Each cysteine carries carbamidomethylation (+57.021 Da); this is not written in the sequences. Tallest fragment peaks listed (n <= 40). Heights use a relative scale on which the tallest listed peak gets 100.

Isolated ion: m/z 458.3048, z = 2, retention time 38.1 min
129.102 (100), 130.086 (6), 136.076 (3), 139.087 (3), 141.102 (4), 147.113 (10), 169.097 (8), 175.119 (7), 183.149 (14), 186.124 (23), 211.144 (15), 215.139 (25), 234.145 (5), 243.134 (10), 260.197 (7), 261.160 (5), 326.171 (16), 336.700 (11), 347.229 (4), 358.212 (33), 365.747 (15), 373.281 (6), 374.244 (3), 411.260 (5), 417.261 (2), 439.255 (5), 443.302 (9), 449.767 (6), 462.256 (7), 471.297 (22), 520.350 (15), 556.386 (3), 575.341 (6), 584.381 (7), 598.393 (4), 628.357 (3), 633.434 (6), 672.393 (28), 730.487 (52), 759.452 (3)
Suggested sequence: GKPIFILK
Probability: 99%
Mods: none; Chemical formula: C46H78N10O9; Calculated mass: 914.5953 Da; Explained intensity: 61%; Bond coverage: 6 of 7; Observed mass: 914.595 Da
Interpreted peaks: 129.10 is y(1)-H2O, 130.09 is y(1)-NH3, 147.11 is y(1), 169.10 is b(2)-NH3, 186.12 is b(2), 260.20 is y(2), 358.21 is int PIF, 365.75 is y(6)++, 373.28 is y(3), 374.24 is int IFI, 471.30 is int PIFI, 520.35 is y(4), 584.38 is int PIFIL, 633.43 is y(5), 730.49 is y(6)
Probably co-isolated: IEPLDISK/2 at m/z 457.76, with 234.15 is y(2), 243.13 is b(2), 347.23 is y(3), 462.26 is y(4), 575.34 is y(5), 672.39 is y(6)

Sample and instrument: Organisms in this study: Sulfurospirillum multivorans and Sulfurospirillum cavolei NBRC 109482. Sample conditions: material: cells; extract: crude extract, short SDS gel cleanup. Proteins were cut into peptides with trypsin. The spectra come from Orbitrap Fusion, and fragmentation was by HCD.